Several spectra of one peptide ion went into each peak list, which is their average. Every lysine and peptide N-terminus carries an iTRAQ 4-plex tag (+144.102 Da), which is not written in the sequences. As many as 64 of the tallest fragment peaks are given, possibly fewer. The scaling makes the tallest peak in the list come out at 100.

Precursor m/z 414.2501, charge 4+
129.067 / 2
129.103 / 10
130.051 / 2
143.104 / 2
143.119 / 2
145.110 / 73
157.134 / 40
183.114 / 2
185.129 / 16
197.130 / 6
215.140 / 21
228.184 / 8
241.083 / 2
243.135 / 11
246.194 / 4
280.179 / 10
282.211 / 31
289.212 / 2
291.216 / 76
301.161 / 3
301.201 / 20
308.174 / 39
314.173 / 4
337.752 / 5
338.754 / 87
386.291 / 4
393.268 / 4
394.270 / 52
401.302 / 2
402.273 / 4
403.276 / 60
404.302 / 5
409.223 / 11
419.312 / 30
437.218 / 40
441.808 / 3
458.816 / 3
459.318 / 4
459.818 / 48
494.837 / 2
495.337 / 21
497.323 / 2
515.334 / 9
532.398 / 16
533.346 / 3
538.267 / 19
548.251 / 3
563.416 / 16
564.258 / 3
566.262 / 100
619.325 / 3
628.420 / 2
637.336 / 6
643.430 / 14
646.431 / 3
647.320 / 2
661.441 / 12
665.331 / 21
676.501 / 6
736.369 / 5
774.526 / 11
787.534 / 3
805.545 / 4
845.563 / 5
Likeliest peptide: YEEVALEIKK
Chance of being right: 0.99
Molecular formula: C68[13C]9H128N15[15N]3O21
Bond coverage: 9 of 9
Fragment matches:
whole tag	145.110
internal AL-CO	157.134
internal AL	185.129
internal LE-CO	215.140
internal LE	243.135
a1	280.179
y2(2+)	282.211
y1	291.216
b1	308.174
internal ALE	314.173
y3(2+)	338.754
internal IK	386.291
y4-H2O(2+)	394.270
y4(2+)	403.276
a2	409.223
b2	437.218
y5(2+)	459.818
y6(2+)	495.337
internal EIK-H2O	497.323
internal EIK	515.334
a3	538.267
b3-H2O	548.251
y2	563.416
b3	566.262
internal LEIK	628.420
a4	637.336
b4-H2O	647.320
b4	665.331
y3	676.501
b5	736.369
y4-H2O	787.534
y4	805.545

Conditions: Sample from Plasmodium falciparum. Ions fragmented via HCD.